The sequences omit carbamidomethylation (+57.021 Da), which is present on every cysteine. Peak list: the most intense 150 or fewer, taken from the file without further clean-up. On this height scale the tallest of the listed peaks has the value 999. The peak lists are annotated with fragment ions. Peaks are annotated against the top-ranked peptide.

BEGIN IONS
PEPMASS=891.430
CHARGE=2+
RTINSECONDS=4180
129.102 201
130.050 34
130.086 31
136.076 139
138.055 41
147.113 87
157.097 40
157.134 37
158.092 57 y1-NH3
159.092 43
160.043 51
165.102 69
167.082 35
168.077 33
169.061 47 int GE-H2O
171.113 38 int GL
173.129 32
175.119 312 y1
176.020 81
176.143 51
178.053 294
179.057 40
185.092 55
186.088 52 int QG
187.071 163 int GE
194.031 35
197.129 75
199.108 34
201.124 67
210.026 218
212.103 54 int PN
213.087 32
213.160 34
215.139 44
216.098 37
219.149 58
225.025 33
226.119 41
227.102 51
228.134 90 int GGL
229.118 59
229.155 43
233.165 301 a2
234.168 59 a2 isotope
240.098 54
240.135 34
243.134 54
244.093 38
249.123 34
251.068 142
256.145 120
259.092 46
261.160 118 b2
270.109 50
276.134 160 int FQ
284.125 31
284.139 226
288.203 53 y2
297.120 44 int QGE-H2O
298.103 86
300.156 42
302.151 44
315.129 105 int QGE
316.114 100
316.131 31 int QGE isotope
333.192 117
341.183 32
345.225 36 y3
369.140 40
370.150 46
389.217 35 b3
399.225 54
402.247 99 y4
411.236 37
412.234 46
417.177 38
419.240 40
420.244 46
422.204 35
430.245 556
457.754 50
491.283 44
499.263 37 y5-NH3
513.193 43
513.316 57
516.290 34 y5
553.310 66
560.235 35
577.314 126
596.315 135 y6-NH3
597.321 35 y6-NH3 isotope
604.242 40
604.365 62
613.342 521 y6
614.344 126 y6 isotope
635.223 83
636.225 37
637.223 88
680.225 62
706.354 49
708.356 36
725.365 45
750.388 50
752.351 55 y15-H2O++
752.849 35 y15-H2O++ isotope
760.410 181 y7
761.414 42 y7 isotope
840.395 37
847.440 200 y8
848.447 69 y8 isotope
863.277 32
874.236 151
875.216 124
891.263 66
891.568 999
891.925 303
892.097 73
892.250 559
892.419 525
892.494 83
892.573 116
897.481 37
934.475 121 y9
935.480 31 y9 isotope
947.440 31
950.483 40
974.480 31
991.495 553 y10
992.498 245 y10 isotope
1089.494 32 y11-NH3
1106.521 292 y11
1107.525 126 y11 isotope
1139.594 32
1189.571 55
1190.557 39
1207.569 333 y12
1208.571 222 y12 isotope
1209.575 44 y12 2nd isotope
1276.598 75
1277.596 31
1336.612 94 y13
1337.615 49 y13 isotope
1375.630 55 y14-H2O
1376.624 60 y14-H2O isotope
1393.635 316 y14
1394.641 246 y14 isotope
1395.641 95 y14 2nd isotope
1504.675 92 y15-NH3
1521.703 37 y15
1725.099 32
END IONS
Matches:
- LFQGETDGSSFPNGGLR 0.99
Bonds covered: 15 of 16 | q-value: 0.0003 | Observed mass: 1780.845 Da | Order taken from the database: L1-F2

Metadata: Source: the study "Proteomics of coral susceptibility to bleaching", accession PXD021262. The peptides come from proteins digested with trypsin. Fragmentation was carried out by HCD, with Q Exactive as the instrument.